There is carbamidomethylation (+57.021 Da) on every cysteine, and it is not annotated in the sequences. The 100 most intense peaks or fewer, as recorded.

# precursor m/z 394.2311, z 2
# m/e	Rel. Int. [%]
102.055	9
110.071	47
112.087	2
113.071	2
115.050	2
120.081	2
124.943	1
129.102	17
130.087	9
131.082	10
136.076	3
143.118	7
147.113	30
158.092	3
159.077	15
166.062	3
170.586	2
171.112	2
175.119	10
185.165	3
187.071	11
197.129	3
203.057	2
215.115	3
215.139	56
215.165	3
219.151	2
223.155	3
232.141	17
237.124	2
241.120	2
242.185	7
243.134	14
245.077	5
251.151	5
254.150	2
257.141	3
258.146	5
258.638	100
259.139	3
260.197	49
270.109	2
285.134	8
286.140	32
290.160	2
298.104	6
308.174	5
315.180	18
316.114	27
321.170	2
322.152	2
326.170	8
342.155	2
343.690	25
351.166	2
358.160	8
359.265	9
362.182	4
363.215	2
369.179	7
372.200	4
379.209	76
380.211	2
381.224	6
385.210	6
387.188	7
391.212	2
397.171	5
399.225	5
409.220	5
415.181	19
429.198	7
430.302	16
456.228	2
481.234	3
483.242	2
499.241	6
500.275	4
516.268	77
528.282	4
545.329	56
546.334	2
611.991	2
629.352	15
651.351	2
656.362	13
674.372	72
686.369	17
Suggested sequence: LEDAVLK, 99%
Calculated monoisotopic mass: 786.4487 Da
Backbone bonds with an ion: 6 of 6
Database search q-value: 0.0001
From protein: Mitochondrial inner membrane m-AAA protease component YTA12 (YTA12, P40341)
Organism: Saccharomyces cerevisiae
Measured neutral mass: 786.448 Da
Peak annotations: 102.055 E immonium | 129.102 y1-H2O | 130.087 y1-NH3 | 147.113 y1 | 215.139 a2 | 242.185 y2-H2O | 243.134 b2 | 260.197 y2 | 286.140 int. DAV | 298.104 int. EDA-H2O | 316.114 int. EDA | 358.160 b3 | 359.265 y3 | 399.225 int. DAVL | 415.181 int. EDAV | 429.198 b4 | 430.302 y4 | 545.329 y5 | 546.334 y5 13C | 656.362 y6-H2O | 674.372 y6
Probable second peptide in the scan: TGLHFGR (2+, m/z 394.21): 159.077 b2 | 175.119 y1 | 232.141 y2 | 379.209 y3 | 409.220 b4 | 516.268 y4 | 629.352 y5 | 686.369 y6

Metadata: In terms of species, the sample is from Saccharomyces cerevisiae. Sample details: material: mitochondria. The enzyme used for digestion was trypsin. Spectra were acquired on Orbitrap Exploris 480.